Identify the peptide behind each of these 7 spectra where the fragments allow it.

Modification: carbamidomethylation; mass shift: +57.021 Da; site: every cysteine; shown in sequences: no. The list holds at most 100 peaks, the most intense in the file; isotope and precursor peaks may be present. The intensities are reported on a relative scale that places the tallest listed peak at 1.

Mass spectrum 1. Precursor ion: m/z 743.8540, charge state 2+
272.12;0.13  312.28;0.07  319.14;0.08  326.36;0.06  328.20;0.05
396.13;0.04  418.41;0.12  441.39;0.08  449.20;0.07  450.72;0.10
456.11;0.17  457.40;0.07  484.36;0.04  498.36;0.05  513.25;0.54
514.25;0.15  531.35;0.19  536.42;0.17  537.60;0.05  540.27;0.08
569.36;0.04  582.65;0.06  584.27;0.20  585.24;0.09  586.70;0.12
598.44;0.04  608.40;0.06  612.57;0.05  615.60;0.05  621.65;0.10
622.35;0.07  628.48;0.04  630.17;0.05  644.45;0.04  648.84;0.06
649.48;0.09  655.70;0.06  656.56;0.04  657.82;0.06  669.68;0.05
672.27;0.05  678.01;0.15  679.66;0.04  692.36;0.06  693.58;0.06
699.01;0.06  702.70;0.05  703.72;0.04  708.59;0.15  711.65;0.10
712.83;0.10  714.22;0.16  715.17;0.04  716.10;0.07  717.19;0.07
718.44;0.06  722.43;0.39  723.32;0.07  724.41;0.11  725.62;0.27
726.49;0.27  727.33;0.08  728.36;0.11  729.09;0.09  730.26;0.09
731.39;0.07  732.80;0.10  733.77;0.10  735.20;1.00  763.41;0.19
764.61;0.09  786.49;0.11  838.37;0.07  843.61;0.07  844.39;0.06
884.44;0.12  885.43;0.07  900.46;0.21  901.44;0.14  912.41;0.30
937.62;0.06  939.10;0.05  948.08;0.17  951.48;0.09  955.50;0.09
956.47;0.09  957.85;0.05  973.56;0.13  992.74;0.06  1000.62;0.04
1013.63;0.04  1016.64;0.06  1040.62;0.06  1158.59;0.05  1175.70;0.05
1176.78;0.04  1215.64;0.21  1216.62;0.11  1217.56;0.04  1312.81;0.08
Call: (-17.03)-CTAGTLHNLSHHR
Estimated probability: 99%
Chemical formula: C61H95N23O19S
Precursor mass error: +2.6 ppm
Neutral mass: 1485.693 Da
Fragment assignments:
735.20: parent-H2O(2+)
900.46: y7
763.41: y6
456.11: b5-H2O
536.42: y4
901.44: y7 iso1
724.41: b7
450.72: y7(2+)
649.48: y5
764.61: y6 iso1
951.48: b9
449.20: y3
312.28: y2
838.37: b8
1158.59: b11-NH3
1175.70: b11
537.60: y4 iso1
569.36: b6-H2O
1176.78: b11 iso1
1013.63: y8

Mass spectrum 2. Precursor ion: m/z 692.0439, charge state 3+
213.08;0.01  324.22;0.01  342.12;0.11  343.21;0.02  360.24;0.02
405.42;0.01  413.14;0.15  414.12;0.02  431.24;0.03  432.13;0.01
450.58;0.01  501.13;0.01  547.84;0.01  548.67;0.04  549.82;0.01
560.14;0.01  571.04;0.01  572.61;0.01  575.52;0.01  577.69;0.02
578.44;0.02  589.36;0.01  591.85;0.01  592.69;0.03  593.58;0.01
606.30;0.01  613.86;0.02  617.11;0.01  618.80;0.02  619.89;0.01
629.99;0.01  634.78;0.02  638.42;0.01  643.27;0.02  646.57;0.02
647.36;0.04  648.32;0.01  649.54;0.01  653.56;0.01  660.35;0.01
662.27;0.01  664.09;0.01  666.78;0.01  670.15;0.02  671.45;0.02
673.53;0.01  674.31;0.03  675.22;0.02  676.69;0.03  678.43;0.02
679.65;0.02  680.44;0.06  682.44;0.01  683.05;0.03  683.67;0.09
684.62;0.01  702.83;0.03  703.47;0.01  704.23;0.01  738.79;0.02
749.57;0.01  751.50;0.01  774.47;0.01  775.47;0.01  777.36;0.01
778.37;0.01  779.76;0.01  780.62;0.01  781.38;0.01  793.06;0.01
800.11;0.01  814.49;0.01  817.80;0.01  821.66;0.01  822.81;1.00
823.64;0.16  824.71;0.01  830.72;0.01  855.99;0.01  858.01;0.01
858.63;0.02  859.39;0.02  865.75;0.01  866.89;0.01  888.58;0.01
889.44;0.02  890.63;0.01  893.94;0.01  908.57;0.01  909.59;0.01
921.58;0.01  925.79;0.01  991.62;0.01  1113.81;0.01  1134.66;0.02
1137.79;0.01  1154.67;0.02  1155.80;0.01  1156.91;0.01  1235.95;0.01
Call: unknown
Neutral mass: 2073.110 Da

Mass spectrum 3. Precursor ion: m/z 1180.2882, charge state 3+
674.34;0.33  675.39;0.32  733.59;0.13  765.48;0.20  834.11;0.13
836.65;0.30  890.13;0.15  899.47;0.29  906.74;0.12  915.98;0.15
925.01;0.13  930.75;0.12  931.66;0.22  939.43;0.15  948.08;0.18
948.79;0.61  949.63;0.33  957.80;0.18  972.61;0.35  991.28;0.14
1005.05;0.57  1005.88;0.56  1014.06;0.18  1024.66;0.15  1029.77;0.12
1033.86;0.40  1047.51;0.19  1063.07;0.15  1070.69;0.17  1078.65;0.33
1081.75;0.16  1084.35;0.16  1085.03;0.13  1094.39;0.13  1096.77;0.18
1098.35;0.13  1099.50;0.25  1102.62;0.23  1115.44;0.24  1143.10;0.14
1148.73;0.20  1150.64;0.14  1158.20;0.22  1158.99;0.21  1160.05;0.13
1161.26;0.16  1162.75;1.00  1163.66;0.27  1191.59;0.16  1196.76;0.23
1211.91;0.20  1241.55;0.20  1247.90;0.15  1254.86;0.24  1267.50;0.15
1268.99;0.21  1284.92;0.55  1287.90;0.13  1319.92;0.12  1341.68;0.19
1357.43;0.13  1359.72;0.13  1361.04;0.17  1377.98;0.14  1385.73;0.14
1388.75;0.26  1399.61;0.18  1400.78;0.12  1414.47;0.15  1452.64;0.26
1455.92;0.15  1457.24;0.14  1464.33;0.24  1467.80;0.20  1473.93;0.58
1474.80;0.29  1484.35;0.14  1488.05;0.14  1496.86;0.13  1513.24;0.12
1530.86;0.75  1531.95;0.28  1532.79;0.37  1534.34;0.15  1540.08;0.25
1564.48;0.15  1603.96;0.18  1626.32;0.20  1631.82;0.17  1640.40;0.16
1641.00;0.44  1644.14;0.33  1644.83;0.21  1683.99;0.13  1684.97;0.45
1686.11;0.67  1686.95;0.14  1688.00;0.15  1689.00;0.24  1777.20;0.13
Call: unknown
Neutral mass: 3537.843 Da

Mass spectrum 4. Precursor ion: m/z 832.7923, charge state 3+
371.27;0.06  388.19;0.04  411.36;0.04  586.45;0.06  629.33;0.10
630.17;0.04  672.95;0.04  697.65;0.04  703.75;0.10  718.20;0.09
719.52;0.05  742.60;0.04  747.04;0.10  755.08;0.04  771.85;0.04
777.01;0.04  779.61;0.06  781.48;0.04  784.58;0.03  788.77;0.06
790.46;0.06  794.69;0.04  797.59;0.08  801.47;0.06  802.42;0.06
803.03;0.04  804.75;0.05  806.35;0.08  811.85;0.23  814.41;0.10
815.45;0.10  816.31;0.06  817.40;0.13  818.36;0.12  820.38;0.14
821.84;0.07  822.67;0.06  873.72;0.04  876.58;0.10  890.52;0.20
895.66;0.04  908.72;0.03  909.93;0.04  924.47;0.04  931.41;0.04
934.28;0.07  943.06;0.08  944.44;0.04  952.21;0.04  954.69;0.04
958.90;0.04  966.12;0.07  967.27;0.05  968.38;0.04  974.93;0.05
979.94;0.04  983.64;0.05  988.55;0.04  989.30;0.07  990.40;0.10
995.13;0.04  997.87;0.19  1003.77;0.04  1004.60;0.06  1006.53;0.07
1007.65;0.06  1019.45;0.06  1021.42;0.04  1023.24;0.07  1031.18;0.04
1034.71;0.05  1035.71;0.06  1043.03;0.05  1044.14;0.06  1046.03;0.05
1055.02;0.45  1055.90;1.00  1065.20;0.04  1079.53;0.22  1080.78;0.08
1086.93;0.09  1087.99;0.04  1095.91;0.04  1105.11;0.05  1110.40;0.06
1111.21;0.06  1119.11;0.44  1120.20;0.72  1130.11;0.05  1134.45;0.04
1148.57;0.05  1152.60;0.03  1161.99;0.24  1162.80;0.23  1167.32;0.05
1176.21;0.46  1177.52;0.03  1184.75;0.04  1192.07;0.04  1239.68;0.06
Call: FCQLLWRPRPPTLLSQDQIK
Estimated probability: 95%
Chemical formula: C114H182N32O29S
Precursor mass error: +3.2 ppm
Neutral mass: 2495.355 Da
Fragment assignments:
1055.02: b17(2+)
1119.11: b18(2+)
997.87: b16(2+)
820.38: a6
747.04: y13(2+)
814.41: y7-NH3
629.33: b9(2+)
703.75: b17(3+)
718.20: y6
1004.60: b7
388.19: y3

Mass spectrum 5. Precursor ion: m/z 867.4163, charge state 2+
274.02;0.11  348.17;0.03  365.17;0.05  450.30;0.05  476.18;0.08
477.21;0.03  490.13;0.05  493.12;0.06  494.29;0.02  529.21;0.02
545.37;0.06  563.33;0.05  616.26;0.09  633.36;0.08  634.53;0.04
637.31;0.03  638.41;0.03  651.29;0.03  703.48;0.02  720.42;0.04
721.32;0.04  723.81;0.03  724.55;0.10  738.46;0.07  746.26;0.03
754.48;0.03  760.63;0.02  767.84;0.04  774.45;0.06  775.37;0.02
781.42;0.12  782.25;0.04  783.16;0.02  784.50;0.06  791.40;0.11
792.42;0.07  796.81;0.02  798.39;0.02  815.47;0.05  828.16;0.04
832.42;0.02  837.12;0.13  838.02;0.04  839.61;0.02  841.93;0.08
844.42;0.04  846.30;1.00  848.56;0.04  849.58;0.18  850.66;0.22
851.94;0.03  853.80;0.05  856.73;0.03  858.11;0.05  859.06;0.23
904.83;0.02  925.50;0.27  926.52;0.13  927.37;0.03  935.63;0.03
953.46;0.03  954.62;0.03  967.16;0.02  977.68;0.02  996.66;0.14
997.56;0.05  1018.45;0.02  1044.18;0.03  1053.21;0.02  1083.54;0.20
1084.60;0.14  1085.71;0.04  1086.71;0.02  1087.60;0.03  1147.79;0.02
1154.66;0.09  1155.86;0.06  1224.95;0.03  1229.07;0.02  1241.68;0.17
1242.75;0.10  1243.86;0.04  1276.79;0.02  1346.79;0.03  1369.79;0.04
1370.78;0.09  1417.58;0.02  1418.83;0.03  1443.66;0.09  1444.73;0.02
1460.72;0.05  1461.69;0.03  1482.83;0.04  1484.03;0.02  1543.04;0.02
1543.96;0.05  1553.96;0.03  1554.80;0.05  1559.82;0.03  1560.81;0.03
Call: (+42.01)-HALQ(+0.98)SASAGSGSFTDVR
Estimated probability: 90%
Chemical formula: C72H112N22O28
Precursor mass error: +9.5 ppm
Neutral mass: 1732.818 Da
Fragment assignments:
925.50: y9
850.66: y8-H2O
1083.54: y11
849.58: b9-NH3
1241.68: y13
1084.60: y11 iso1
996.66: y10
926.52: y9 iso1
781.42: y7
791.40: b8-H2O
274.02: y2
724.55: y6
1242.75: y13 iso1
1154.66: y12
1443.66: b15-NH3
1370.78: y14
476.18: b4-NH3
633.36: b6-H2O
738.46: b7
1460.72: b15
997.56: y10 iso1
563.33: b5-NH3
1554.80: y16
720.42: b7-H2O
848.56: b9-H2O
782.25: y7 iso1
637.31: y5
953.46: b10
1559.82: b16
935.63: b10-H2O
477.21: b4-NH3 iso1
1461.69: b15 iso1
651.29: b6
1560.81: b16 iso1
1444.73: b15-NH3 iso1

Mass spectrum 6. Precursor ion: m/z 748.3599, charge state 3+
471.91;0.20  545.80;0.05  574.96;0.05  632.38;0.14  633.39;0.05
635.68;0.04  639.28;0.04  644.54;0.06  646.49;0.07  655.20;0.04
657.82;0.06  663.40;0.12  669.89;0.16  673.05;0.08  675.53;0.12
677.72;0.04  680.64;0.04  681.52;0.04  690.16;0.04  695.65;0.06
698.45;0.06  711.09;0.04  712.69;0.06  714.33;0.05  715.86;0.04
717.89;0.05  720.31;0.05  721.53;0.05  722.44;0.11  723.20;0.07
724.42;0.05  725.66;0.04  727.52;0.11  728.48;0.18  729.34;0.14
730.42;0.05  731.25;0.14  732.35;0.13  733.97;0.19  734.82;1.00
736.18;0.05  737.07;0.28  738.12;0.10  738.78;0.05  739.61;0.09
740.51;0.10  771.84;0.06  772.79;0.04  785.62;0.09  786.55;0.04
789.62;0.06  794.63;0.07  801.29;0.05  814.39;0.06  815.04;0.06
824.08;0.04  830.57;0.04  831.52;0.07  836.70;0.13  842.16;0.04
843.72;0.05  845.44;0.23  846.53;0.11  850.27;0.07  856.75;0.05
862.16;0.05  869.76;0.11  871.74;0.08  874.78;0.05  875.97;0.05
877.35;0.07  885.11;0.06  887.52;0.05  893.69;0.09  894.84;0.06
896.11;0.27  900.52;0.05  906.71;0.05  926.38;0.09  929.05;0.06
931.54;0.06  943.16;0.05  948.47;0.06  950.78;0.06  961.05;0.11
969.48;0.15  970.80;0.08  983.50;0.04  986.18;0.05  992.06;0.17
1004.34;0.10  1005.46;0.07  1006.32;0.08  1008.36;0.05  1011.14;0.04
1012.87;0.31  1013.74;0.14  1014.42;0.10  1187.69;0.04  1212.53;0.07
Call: not identified
Neutral mass: 2242.058 Da

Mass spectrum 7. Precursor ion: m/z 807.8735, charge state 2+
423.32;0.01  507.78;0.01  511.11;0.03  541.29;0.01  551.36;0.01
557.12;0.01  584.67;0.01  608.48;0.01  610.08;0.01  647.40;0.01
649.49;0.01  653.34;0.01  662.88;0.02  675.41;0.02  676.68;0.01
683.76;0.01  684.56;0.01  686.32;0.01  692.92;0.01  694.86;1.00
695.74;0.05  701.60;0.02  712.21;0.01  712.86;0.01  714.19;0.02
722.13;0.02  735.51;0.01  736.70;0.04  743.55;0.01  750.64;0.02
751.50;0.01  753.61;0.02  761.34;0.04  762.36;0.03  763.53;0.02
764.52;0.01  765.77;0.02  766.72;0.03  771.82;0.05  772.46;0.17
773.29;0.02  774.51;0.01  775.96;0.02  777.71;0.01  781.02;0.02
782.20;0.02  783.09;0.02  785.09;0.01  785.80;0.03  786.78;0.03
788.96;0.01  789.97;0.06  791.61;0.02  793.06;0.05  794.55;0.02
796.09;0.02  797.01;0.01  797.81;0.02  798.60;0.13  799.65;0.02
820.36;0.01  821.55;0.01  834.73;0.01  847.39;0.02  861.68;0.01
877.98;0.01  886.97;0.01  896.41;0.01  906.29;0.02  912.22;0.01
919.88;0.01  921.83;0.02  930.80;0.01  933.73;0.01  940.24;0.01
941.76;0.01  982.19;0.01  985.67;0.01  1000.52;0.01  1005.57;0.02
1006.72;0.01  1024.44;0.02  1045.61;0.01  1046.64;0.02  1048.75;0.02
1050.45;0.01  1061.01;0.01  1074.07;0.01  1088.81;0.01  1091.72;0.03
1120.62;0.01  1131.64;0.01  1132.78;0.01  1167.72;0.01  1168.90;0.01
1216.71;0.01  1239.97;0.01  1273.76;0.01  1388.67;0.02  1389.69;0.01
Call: unassigned
Neutral mass: 1613.732 Da

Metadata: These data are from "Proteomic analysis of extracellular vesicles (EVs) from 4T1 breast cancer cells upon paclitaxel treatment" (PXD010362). The sample analysed here came from Mus musculus. Acquisition was done on LTQ Orbitrap Elite. Fragments were measured at unit resolution, so match them within 0.5 m/z.